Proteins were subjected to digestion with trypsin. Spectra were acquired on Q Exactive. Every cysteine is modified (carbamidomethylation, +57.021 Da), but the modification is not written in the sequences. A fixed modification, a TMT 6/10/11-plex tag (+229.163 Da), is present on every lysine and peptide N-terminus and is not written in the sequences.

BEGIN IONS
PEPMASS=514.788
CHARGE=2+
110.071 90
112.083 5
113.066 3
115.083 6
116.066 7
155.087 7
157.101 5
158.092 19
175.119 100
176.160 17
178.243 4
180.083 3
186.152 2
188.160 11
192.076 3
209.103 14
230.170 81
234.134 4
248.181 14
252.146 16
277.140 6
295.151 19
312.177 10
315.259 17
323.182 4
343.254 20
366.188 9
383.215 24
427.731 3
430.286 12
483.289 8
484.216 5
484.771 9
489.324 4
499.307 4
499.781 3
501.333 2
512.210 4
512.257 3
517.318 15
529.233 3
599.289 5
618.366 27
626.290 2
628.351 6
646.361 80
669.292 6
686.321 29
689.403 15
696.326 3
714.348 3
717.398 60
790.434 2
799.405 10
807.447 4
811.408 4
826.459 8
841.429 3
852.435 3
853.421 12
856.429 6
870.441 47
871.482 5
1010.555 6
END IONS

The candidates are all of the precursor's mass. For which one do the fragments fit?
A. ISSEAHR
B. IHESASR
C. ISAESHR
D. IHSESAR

A, that is, ISSEAHR. The number of matched b and y ions is 12 for A, 4 for B, 9 for C and 4 for D.

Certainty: 99%
Ions assigned: y1 (175.119), imm. H (110.071), intact tag (230.170), b4 (646.361), b5 (717.398), y6 (686.321), a4 (618.366), y3 (383.215), b1 (343.254), y2-NH3 (295.151), y1-NH3 (158.092), a1 (315.259), b3 (517.318), a5 (689.403), int. AH (209.103), b2 (430.286), y2 (312.177), y3-NH3 (366.188), y6-NH3 (669.292), b4-H2O (628.351), y5 (599.289), b3-H2O (499.307), a3 (489.324), y4 (512.257), b6²⁺ (427.731)